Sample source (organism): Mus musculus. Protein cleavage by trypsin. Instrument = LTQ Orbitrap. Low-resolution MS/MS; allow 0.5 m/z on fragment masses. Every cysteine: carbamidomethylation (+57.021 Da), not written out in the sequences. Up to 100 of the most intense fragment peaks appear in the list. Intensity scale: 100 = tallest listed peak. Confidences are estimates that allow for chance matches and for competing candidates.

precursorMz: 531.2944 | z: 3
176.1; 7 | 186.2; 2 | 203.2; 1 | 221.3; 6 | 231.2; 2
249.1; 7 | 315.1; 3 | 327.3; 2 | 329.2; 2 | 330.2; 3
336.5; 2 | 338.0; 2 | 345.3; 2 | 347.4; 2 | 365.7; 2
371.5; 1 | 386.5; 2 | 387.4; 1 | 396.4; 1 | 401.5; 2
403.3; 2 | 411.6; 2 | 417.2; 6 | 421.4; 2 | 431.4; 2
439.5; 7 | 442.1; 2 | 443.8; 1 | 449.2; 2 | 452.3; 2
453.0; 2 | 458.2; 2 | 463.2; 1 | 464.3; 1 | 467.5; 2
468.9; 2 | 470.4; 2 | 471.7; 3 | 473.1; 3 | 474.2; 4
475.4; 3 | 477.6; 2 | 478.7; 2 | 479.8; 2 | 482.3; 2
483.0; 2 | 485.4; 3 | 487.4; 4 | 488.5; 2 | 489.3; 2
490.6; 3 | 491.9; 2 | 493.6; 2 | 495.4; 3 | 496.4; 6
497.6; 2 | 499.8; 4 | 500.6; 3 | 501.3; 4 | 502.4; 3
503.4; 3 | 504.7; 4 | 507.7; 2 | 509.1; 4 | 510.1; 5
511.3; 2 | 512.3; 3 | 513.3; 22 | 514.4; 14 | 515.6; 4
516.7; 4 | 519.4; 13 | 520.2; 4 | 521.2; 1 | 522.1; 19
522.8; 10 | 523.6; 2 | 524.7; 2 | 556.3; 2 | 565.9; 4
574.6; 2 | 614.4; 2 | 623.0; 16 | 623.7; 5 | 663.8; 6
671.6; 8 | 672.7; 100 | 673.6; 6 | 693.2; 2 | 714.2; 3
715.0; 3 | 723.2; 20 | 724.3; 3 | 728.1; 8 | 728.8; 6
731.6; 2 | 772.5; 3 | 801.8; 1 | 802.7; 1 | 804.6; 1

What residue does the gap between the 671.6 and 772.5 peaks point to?
The spacing of 100.9 matches threonine (T), whose residue mass is 101.0.

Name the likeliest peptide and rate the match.
FTVDQTQTPSLKVK, 99%

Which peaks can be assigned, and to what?
y12++ = 672.7; y13++ or b13++ = 723.2; y11++ = 623.0; y6 = 671.6; b2 = 249.1; y4 = 487.4; y7 = 772.5

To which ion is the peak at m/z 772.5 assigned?
The ion y7 accounts for m/z 772.5: the last 7 residues (TPSLKVK), charge 1+.